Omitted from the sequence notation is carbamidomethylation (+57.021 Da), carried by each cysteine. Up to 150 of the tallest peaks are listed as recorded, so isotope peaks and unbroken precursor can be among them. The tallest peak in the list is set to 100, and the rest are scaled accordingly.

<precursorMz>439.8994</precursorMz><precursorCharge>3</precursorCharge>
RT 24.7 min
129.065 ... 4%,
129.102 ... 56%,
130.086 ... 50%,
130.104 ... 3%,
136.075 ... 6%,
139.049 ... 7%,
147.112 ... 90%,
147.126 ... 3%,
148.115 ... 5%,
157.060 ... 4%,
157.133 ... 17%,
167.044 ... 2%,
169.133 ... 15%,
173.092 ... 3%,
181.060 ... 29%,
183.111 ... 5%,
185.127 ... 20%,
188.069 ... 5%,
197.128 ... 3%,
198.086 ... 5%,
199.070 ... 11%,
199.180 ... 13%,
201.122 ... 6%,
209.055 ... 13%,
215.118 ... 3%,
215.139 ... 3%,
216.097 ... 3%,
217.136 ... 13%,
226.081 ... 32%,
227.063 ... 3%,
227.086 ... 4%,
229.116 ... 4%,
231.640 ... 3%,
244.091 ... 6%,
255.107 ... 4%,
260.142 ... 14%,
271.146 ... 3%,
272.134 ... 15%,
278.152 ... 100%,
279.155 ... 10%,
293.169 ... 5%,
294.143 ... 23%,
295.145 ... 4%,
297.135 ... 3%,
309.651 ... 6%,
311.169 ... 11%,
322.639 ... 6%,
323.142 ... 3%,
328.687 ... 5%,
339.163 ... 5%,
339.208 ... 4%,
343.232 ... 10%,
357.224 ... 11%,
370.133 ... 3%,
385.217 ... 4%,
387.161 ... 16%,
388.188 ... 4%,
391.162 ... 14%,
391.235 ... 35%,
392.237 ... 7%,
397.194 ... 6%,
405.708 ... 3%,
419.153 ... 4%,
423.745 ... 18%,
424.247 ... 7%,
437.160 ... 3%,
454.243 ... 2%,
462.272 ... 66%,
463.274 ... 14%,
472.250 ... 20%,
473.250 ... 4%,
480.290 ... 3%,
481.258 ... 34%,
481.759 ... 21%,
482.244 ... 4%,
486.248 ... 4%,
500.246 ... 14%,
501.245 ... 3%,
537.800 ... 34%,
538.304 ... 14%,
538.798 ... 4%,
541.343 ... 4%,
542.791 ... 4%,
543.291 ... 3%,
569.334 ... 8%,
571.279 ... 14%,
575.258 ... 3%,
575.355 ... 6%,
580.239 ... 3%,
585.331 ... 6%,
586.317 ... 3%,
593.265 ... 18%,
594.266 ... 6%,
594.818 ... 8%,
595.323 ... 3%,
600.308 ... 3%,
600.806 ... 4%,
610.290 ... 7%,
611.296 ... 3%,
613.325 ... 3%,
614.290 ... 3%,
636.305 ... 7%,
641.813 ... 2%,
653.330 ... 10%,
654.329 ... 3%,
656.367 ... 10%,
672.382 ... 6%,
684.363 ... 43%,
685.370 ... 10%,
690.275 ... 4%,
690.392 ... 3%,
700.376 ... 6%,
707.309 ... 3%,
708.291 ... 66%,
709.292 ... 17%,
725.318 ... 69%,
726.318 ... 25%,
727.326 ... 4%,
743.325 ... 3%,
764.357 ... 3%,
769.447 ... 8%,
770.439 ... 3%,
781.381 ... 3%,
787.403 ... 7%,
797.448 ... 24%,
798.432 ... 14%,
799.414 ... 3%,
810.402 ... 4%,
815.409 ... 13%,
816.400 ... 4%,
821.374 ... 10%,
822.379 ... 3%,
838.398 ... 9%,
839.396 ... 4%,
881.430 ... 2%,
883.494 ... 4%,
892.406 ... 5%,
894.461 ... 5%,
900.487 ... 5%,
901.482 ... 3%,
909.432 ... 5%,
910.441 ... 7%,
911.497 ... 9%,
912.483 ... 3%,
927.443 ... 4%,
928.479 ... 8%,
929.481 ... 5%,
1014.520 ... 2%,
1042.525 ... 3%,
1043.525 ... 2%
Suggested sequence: ENLDRDIALMK
Posterior probability: 99%
Modifications: none
Elemental formula: C55H96N16O19S
Monoisotopic mass: 1316.6758 Da
Explained intensity: 55%
Cleavages seen: 9 of 10
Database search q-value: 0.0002
Measured neutral mass: 1316.676 Da
Order not shown by the fragments: R5-D6
Fragment assignments: 278.152 is y2 | 147.112 is y1 | 725.318 is b6-H2O | 462.272 is y4 | 129.102 is y1-H2O | 130.086 is y1-NH3 | 391.235 is y3 | 537.800 is y9++ | 481.258 is y8++ | 226.081 is b2-H2O | 726.318 is b6-H2O iso1 | 481.759 is y8++ iso1 | 472.250 is y8-H2O++ | 185.127 is int. IA | 423.745 is y7++ | 157.133 is int. IA-CO | 387.161 is int. DRD | 272.134 is int. DR | 463.274 is y4 iso1 | 500.246 is int. LDRD | 260.142 is y2-H2O | 538.304 is y9++ iso1 | 279.155 is y2 iso1 | 838.398 is b7-H2O | 594.818 is y10++ | 424.247 is y7++ iso1 | 610.290 is b5-H2O | 392.237 is y3 iso1 | 575.355 is y5 | 244.091 is b2 | 201.122 is int. LD-CO | 339.163 is b3-H2O | 909.432 is b8-H2O | 148.115 is y1 iso1 | 385.217 is int. LDR | 229.116 is int. LD | 839.396 is b7-H2O iso1 | 727.326 is b6-H2O iso2 | 927.443 is b8 | 227.086 is b2-H2O iso1 | 743.325 is b6 | 216.097 is a2 | 231.640 is y4++ | 595.323 is y10++ iso1 | 130.104 is y1-H2O iso1 | 611.296 is b5-H2O iso1 | 501.245 is int. LDRD iso1 | 227.063 is b2-NH3

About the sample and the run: Species sampled: Homo sapiens. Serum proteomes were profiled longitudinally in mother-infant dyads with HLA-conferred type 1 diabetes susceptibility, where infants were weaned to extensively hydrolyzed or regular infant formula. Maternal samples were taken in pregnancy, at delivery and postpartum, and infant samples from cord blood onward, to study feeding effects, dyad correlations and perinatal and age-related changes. Sample details: material: serum; clinical group: HLA-conferred type 1 diabetes risk; time: time of delivery. Digest: trypsin. How were the spectra acquired? On Q Exactive HF, using HCD.